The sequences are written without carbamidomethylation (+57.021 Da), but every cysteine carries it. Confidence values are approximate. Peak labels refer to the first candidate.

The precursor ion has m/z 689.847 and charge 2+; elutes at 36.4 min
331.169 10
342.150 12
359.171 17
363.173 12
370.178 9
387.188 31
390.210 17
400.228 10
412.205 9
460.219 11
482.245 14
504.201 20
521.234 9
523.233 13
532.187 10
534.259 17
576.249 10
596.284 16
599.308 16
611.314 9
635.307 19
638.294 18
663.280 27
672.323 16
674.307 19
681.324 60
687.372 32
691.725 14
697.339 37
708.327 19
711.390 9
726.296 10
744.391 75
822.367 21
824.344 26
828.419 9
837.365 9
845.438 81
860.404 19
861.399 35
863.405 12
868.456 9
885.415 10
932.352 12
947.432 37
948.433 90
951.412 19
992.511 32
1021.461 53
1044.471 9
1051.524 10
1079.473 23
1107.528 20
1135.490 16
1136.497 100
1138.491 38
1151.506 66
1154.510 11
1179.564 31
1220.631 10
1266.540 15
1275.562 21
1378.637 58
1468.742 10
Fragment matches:
- b4, 387.188
- b5, 534.259
- b6, 635.307
- y6, 687.372
- y7, 744.391
- y8-NH3, 828.419
- y8, 845.438
- y9, 992.511
- y10, 1107.528
- y11, 1220.631
Candidate peptides: {"GTLDFTGPLNESK": 0.99}
Mods: none
Explained intensity: 21%
Bonds covered: 6 of 12
Protein match: Ferrichrome-iron receptor (BKM63_15575, A0A1J7CN82)
Protein positions: 196-208
Taxon: Flavobacterium johnsoniae
Neutral mass: 1377.679 Da
Further peaks fit a co-eluting peptide: LEGMSYSQFMGK (2+, m/z 689.31): y4 482.245, y6 697.339, y7 860.404, y8 947.432, y10 1135.490

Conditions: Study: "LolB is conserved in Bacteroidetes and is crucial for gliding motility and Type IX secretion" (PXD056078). Sample origin: Flavobacterium johnsoniae. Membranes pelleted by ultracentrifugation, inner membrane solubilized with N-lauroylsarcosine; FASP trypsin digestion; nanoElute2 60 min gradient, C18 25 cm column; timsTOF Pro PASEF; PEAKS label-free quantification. Proteolysis: trypsin. Analysis was carried out on timsTOF Pro.